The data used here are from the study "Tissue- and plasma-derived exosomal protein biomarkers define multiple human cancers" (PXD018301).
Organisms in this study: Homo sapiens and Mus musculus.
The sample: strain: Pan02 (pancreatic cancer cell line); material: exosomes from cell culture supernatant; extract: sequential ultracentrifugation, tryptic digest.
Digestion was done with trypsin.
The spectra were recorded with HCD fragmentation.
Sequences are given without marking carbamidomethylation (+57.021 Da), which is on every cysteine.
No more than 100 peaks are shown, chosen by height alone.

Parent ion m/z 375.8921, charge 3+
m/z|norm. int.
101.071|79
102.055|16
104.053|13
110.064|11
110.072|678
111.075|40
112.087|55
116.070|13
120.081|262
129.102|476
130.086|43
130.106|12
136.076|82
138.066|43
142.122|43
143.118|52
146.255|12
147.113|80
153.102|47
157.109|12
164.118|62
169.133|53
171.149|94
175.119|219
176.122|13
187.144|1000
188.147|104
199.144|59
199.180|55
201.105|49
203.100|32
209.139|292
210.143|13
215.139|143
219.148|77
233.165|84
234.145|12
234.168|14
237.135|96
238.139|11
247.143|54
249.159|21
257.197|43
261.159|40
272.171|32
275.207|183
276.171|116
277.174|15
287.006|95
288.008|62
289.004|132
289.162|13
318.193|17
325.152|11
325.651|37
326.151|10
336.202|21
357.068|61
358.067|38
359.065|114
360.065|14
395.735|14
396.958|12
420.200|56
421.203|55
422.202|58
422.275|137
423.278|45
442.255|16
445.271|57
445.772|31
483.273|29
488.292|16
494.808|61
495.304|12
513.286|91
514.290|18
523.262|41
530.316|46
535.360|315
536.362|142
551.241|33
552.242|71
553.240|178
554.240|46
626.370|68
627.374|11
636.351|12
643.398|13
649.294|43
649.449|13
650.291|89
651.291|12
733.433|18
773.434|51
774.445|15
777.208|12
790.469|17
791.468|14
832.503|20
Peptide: HVVFIAQRR
Match probability: 99%
Molecular formula: C51H84N18O11
Calculated mass: 1124.6567 Da
Error: -2.0 ppm
Share of listed intensity explained: 31%
Cleavages seen: 6 of 8
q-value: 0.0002
Protein match: Small ribosomal subunit protein eS7 (RPS7, P62081)
Organism: Homo sapiens
Measured neutral mass: 1124.654 Da
Peaks accounted for:
110.072,immonium H
209.139,a2
120.081,immonium F
175.119,y1
237.135,b2
513.286,y4-NH3
101.071,immonium Q
626.370,y5-NH3
494.808,y8 2+
445.271,y7 2+
112.087,immonium R-NH3
773.434,y6-NH3
530.316,y4
111.075,immonium H isotope
445.772,y7 2+ isotope
483.273,b4
336.202,b3
514.290,y4-NH3 isotope
318.193,b3-H2O
790.469,y6
442.255,y3-NH3
791.468,y6 isotope
395.735,y6 2+
176.122,y1 isotope
643.398,y5
210.143,a2 isotope
157.109,y1-H2O
110.064,b2-H2O 2+
238.139,b2 isotope
627.374,y5-NH3 isotope